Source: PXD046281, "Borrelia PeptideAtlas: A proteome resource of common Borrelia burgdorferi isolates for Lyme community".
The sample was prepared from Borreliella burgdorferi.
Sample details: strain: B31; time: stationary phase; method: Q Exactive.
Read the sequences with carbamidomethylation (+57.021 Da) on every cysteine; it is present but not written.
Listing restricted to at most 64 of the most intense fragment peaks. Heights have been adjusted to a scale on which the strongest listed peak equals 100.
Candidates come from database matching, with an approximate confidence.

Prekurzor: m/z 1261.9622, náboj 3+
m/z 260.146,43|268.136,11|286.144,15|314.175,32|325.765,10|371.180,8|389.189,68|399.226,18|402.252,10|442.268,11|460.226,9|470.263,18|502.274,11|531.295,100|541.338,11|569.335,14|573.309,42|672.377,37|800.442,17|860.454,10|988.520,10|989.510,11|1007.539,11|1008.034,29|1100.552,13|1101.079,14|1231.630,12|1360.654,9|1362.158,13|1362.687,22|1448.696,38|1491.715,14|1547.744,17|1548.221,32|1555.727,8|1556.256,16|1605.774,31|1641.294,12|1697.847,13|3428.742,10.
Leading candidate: no confident match
Neutral mass: 3782.865 Da